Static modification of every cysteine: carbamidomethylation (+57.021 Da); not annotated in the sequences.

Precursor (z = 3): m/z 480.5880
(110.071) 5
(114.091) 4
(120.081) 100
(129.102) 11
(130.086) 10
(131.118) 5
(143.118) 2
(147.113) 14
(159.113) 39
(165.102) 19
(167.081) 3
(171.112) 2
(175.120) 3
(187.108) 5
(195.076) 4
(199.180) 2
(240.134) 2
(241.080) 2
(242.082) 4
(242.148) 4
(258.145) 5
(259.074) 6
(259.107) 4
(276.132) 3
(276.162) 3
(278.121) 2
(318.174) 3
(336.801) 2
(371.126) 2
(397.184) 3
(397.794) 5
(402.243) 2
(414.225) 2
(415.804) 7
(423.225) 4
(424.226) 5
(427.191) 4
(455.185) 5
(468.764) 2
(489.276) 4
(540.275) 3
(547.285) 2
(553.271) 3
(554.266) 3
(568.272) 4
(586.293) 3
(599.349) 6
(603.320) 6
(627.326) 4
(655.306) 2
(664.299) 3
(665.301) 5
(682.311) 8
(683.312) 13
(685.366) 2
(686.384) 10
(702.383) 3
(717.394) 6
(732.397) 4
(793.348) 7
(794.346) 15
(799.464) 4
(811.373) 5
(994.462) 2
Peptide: SVTTDHISPAGNIK [90%]
Elemental formula: C61H102N18O22; Precursor mass error: +0.4 ppm; Explained intensity: 26%; Bond coverage: 6 of 13; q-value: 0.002; Termini: one end was not made by the enzyme; Order not shown by the fragments: S1-V2, T3-D5, P9-I13
Ion assignments:
y1 147.113
y6 599.349
y7 686.384
y8 799.464
y9++ 468.764
y12++ 627.326
b2 187.108
y1-H2O 129.102
y1-NH3 130.086
a2 159.113
int TTDH 455.185
imm(H) 110.071

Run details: The protease used was trypsin. How were the spectra acquired? On Q Exactive, using HCD.